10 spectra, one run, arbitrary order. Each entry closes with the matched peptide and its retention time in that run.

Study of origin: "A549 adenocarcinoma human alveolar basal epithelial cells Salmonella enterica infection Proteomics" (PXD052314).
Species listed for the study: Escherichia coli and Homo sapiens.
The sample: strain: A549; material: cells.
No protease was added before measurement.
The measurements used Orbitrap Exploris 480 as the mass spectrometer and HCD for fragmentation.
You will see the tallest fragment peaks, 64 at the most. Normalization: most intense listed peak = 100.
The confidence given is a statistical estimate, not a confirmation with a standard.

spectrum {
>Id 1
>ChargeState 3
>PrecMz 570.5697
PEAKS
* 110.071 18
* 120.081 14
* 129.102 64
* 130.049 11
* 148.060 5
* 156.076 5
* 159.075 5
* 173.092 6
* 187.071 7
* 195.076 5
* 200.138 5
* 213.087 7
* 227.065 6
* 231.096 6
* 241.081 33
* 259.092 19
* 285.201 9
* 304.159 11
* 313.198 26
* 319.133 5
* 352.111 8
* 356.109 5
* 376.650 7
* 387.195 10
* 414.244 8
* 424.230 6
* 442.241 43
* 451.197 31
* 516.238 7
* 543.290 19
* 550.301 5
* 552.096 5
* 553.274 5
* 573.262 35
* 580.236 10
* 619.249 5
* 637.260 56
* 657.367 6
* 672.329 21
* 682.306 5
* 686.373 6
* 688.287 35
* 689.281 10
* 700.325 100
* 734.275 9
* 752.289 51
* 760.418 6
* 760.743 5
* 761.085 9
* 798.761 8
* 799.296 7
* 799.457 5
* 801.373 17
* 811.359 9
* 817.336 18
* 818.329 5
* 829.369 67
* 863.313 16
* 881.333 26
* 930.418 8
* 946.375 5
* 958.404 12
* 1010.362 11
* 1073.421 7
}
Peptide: RGVEEEEEDGEM(ox)RE
Reliability: 0.99
Marked peaks: 130.049 (y(1)-H2O), 148.060 (y(1)), 159.075 (int(GE-CO)), 187.071 (int(GE)), 231.096 (int(EE-CO)), 241.081 (int(EE-H2O)), 259.092 (int(EE)), 285.201 (a(3)), 304.159 (y(2)), 313.198 (b(3)), 319.133 (y(5)++), 376.650 (y(6)++), 387.195 (y(3)-CH4SO), 414.244 (a(4)), 424.230 (b(4)-H2O), 442.241 (b(4)), 451.197 (y(3)), 516.238 (y(4)-CH4SO), 553.274 (b(5)-H2O), 573.262 (y(5)-CH4SO), 580.236 (y(4)), 619.249 (y(5)-H2O), 637.260 (y(5)), 672.329 (a(6)), 682.306 (b(6)-H2O), 688.287 (y(6)-CH4SO), 700.325 (b(6)), 734.275 (y(6)-H2O), 752.289 (y(6)), 801.373 (a(7)), 811.359 (b(7)-H2O), 817.336 (y(7)-CH4SO), 829.369 (b(7)), 863.313 (y(7)-H2O), 881.333 (y(7)), 930.418 (a(8)), 946.375 (y(8)-CH4SO), 958.404 (b(8)), 1010.362 (y(8)), 1073.421 (b(9))
RT: 16.5 min

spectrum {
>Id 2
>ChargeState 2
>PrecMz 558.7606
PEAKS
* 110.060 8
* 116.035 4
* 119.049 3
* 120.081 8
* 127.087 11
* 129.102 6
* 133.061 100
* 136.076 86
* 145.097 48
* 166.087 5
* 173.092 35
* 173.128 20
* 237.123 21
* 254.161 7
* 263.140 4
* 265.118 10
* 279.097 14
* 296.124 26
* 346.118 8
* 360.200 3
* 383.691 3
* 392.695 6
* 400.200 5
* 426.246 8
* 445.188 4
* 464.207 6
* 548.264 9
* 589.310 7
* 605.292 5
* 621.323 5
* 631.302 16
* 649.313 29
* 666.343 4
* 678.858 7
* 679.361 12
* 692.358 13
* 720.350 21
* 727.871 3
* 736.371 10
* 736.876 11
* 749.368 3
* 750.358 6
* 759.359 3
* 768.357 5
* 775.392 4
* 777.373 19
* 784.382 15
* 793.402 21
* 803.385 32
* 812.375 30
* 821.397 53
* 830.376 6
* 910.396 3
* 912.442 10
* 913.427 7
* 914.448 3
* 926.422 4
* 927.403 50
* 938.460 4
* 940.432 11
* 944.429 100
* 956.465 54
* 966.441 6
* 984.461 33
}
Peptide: ATPRYMTYN
Reliability: 0.99
Marked peaks: 116.035 (y(1)-NH3), 133.061 (y(1)), 136.076 (immonium Y), 145.097 (a(2)), 173.092 (b(2)), 237.123 (int(TY-CO)), 254.161 (int(PR)), 265.118 (int(TY)), 279.097 (y(2)-NH3), 296.124 (y(2)), 426.246 (b(4)), 464.207 (y(7)-NH3++), 548.264 (int(PRYM)), 589.310 (b(5)), 649.313 (int(PRYMT)), 692.358 (a(6)), 720.350 (b(6)), 793.402 (a(7)), 803.385 (b(7)-H2O), 812.375 (int(PRYMTY)), 821.397 (b(7)), 926.422 (y(7)-H2O), 927.403 (y(7)-NH3), 944.429 (y(7)), 956.465 (a(8)), 984.461 (b(8))
RT: 32.4 min

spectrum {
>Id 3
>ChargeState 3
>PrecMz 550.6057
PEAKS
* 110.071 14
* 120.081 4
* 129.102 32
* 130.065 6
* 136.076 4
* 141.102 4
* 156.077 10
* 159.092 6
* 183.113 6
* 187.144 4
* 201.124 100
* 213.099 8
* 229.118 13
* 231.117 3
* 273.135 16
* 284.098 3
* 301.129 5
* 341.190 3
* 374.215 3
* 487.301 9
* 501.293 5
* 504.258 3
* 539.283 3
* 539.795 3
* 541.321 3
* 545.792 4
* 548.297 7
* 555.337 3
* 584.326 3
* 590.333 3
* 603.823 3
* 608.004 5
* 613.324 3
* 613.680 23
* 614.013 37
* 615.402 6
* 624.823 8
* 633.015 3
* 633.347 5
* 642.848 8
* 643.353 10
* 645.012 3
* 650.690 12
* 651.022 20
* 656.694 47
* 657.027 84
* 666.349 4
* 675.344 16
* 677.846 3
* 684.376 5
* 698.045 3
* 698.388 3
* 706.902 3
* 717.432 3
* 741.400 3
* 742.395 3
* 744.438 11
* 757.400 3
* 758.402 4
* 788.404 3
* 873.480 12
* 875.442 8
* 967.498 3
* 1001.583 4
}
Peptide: NWTGTSKSGVQYKGH
Reliability: 0.99
Marked peaks: 110.071 (immonium H), 136.076 (immonium Y), 156.077 (y(1)), 159.092 (immonium W), 213.099 (y(2)), 273.135 (a(2)), 284.098 (b(2)-NH3), 301.129 (b(2)), 341.190 (y(3)), 504.258 (y(4)), 545.792 (y(10)++), 624.823 (y(12)++), 666.349 (y(13)-H2O++), 675.344 (y(13)++), 788.404 (y(7)), 875.442 (y(8))
Likely interfering peptide: DLEGNRVKGPEKEEKLRQA, 4+, precursor 549.80. Ions: 229.118 (b(2)), 374.215 (y(3)), 487.301 (y(4)), 744.438 (y(6)), 873.480 (y(7))
RT: 22.1 min

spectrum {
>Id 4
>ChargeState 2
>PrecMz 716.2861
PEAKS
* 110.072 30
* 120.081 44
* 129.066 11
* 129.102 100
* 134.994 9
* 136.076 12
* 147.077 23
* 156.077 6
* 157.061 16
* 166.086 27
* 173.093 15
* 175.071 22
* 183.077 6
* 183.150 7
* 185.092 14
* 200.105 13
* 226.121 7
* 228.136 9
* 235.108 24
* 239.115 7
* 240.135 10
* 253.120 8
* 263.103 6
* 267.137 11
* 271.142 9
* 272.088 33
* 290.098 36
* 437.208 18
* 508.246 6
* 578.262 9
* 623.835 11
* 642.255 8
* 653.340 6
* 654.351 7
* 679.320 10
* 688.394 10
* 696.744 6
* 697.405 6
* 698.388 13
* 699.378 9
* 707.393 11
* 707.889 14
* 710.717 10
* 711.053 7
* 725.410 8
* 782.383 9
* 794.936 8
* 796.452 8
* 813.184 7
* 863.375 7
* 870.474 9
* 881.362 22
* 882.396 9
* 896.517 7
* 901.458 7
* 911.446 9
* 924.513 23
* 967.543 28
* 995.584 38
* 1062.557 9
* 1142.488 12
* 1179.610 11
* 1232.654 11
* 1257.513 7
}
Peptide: SSDFNSDTHSSTF
Reliability: 0.99
Marked peaks: 110.072 (immonium H), 120.081 (immonium F), 147.077 (a(2)), 157.061 (b(2)-H2O), 166.086 (y(1)), 175.071 (b(2)), 267.137 (y(2)), 272.088 (b(3)-H2O), 290.098 (b(3)), 578.262 (y(5)), 679.320 (y(6)), 881.362 (y(8)), 1142.488 (y(10)), 1257.513 (y(11))
RT: 35.2 min

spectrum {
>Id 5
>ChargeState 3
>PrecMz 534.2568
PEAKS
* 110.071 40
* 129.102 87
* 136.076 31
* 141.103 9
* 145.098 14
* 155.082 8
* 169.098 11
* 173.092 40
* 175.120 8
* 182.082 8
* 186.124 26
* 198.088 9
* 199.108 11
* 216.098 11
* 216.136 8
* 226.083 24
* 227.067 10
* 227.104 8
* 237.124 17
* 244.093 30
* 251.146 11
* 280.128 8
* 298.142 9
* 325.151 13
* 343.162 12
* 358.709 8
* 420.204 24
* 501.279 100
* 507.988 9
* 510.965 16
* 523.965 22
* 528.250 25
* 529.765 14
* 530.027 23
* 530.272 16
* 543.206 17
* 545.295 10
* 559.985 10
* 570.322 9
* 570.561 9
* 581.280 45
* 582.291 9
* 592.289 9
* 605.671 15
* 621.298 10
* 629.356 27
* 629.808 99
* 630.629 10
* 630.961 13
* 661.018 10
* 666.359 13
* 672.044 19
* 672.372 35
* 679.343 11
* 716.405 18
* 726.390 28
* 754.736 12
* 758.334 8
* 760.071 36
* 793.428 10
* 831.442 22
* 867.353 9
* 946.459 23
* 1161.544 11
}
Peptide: QDVPSQDDSKPTQR
Reliability: 0.99
Marked peaks: 175.120 (y(1)), 216.098 (a(2)), 226.083 (b(2)-H2O), 227.067 (b(2)-NH3), 244.093 (b(2)), 251.146 (y(4)++), 325.151 (b(3)-H2O), 343.162 (b(3)), 358.709 (y(6)++), 420.204 (y(11)+++), 501.279 (y(4)), 528.250 (parent-H2O+++), 543.206 (int(PSQDD)), 581.280 (y(10)++), 621.298 (y(11)-NH3++), 629.808 (y(11)++), 679.343 (y(12)++), 716.405 (y(6)), 831.442 (y(7)), 867.353 (b(8)-H2O), 946.459 (y(8)), 1161.544 (y(10))
RT: 15.1 min

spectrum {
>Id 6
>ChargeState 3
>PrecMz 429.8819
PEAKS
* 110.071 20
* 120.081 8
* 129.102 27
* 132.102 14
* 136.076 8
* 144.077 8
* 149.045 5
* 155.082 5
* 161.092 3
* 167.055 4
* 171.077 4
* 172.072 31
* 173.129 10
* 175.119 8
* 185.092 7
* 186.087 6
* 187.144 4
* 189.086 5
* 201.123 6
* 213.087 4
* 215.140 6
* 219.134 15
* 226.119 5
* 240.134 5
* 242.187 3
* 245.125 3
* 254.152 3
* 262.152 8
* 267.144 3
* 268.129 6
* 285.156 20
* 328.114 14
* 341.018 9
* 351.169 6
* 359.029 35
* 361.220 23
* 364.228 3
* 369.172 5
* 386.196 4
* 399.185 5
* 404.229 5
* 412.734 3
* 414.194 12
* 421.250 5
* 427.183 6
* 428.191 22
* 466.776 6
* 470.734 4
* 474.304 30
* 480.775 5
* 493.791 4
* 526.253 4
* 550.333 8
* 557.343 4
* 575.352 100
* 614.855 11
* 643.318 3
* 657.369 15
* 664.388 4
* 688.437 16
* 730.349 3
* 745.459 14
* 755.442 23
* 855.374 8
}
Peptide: PDDVPHGHITSL
Reliability: 0.99
Marked peaks: 110.071 (immonium H), 132.102 (y(1)), 185.092 (a(2)), 201.123 (y(2)-H2O), 213.087 (b(2)), 219.134 (y(2)), 328.114 (b(3)), 399.185 (a(4)), 427.183 (b(4)), 428.191 (b(8)++), 526.253 (b(10)-H2O++), 855.374 (b(8))
Likely interfering peptide: NGLTLVSR, 2+, precursor 430.25. Ions: 172.072 (b(2)), 175.119 (y(1)), 262.152 (y(2)), 285.156 (b(3)), 361.220 (y(3)), 474.304 (y(4)), 575.352 (y(5)), 688.437 (y(6)), 745.459 (y(7))
RT: 38.0 min

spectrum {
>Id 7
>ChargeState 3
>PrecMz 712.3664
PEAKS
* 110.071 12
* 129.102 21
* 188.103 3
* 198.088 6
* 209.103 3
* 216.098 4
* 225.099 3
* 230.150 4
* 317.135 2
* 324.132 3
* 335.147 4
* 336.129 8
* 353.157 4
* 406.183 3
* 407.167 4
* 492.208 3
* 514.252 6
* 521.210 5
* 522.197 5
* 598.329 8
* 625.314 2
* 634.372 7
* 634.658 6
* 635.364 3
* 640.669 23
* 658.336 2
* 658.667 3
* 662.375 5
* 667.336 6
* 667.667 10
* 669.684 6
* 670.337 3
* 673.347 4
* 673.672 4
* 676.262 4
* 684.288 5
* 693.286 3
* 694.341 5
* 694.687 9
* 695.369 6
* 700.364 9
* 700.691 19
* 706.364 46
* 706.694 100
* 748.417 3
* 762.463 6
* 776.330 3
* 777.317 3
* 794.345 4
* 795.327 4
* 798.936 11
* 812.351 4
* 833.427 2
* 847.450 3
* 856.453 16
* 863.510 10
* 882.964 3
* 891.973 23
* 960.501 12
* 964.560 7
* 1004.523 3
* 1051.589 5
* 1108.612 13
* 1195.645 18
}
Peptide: QSHADTATKSGSTTKNRFVV
Reliability: 0.99
Marked peaks: 110.071 (immonium H), 188.103 (a(2)), 198.088 (b(2)-H2O), 209.103 (int(HA)), 216.098 (b(2)), 225.099 (int(SH)), 230.150 (int(TK)), 324.132 (int(HAD)), 335.147 (b(3)-H2O), 336.129 (b(3)-NH3), 353.157 (b(3)), 406.183 (b(4)-H2O), 407.167 (b(4)-NH3), 521.210 (b(5)-H2O), 522.197 (b(5)-NH3), 598.329 (y(11)++), 634.372 (y(5)), 640.669 (y(18)+++), 662.375 (y(12)++), 669.684 (y(19)+++), 706.364 (parent-H2O+++), 706.694 (parent-NH3+++), 748.417 (y(14)++), 762.463 (y(6)), 794.345 (b(8)-H2O), 795.327 (b(8)-NH3), 798.936 (y(15)++), 812.351 (b(8)), 847.450 (y(16)-H2O++), 856.453 (y(16)++), 863.510 (y(7)), 882.964 (y(17)-H2O++), 891.973 (y(17)++), 960.501 (y(18)++), 964.560 (y(8)), 1051.589 (y(9)), 1108.612 (y(10)), 1195.645 (y(11))
RT: 23.8 min

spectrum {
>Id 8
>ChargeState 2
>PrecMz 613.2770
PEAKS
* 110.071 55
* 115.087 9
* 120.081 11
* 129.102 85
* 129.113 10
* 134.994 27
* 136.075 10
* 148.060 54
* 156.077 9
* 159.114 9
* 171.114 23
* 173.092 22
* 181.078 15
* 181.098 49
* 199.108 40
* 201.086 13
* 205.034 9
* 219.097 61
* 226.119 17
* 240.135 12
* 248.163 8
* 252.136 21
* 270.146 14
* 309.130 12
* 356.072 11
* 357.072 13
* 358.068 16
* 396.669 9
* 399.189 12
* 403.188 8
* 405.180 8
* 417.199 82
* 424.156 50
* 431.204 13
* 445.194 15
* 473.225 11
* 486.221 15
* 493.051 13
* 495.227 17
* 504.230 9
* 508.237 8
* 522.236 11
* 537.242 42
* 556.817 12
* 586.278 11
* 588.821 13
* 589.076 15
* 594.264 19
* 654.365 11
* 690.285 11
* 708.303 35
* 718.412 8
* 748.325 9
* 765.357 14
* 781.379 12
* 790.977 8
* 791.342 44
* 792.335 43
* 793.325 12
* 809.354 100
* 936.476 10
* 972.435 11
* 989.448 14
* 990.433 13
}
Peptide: GNHDIGNTPTAE
Reliability: 0.99
Marked peaks: 110.071 (immonium H), 148.060 (y(1)), 171.114 (int(IG)), 173.092 (int(TA)), 181.098 (int(TP-H2O)), 199.108 (int(TP)), 201.086 (y(2)-H2O), 219.097 (y(2)), 252.136 (int(PTA-H2O)), 270.146 (int(PTA)), 309.130 (b(3)), 396.669 (b(8)-NH3++), 399.189 (y(4)-H2O), 405.180 (b(8)++), 417.199 (y(4)), 424.156 (b(4)), 445.194 (b(9)-NH3++), 495.227 (b(10)-H2O++), 504.230 (b(10)++), 537.242 (b(5)), 594.264 (b(6)), 708.303 (b(7)), 791.342 (b(8)-H2O), 809.354 (b(8)), 989.448 (b(10)-H2O), 990.433 (b(10)-NH3)
RT: 20.7 min

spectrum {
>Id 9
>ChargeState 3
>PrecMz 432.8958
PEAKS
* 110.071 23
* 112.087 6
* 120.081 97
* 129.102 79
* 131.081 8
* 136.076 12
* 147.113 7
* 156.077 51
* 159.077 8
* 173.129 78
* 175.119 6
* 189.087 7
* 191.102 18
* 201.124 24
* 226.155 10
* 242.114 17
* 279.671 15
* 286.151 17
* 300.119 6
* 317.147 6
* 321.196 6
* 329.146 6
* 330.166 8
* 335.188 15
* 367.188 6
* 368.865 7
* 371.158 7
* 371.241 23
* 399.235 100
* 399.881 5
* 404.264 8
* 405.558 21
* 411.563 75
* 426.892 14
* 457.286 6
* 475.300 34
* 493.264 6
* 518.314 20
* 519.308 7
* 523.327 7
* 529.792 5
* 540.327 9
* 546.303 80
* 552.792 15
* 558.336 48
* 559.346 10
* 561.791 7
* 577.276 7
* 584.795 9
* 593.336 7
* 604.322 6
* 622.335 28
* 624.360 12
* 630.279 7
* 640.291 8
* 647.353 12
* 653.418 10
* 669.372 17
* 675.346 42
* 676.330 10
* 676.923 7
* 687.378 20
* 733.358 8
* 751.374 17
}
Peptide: RELFEM(ox)ARTK
Reliability: 0.99
Marked peaks: 112.087 (immonium R-NH3), 120.081 (immonium F), 129.102 (y(1)-H2O), 147.113 (y(1)), 286.151 (b(2)), 367.188 (y(6)-H2O++), 371.241 (a(3)), 399.235 (b(3)), 404.264 (y(3)), 411.563 (parent-CH4SO+++), 426.892 (parent-H2O+++), 457.286 (y(4)-H2O), 475.300 (y(4)), 546.303 (b(4)), 558.336 (y(5)-CH4SO), 604.322 (y(5)-H2O), 622.335 (y(5)), 647.353 (a(5)), 675.346 (b(5)), 687.378 (y(6)-CH4SO), 751.374 (y(6))
RT: 23.1 min

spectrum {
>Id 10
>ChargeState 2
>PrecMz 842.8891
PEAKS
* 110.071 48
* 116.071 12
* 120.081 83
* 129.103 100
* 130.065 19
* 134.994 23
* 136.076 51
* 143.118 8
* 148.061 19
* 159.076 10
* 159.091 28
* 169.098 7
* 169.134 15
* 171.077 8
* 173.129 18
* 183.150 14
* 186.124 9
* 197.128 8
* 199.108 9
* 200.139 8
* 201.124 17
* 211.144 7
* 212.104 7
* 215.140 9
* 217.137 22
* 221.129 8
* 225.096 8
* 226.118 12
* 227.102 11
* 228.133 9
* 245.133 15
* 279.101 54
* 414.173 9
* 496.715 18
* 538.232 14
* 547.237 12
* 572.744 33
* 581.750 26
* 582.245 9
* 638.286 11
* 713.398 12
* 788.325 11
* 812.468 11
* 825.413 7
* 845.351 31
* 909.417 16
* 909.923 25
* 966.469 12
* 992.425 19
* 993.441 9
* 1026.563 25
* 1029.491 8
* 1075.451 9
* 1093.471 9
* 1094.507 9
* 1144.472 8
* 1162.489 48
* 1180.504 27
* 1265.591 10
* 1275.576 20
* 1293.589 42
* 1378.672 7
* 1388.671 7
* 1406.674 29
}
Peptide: HSFGGGTGSGFTSLLME
Reliability: 0.99
Marked peaks: 110.071 (immonium H), 120.081 (immonium F), 148.061 (y(1)), 159.076 (int(GT)), 173.129 (int(SL-CO)), 201.124 (int(SL)), 217.137 (int(LM-CO)), 225.096 (b(2)), 245.133 (int(LM)), 279.101 (y(2)), 414.173 (b(10)-H2O++), 496.715 (b(11)++), 538.232 (b(12)-H2O++), 547.237 (b(12)++), 581.750 (b(13)-H2O++), 638.286 (b(14)-H2O++), 788.325 (b(9)), 845.351 (b(10)), 966.469 (y(9)-H2O), 992.425 (b(11)), 1075.451 (b(12)-H2O), 1093.471 (b(12)), 1162.489 (b(13)-H2O), 1180.504 (b(13)), 1265.591 (a(14)), 1275.576 (b(14)-H2O), 1293.589 (b(14)), 1378.672 (a(15)), 1388.671 (b(15)-H2O), 1406.674 (b(15))
RT: 73.2 min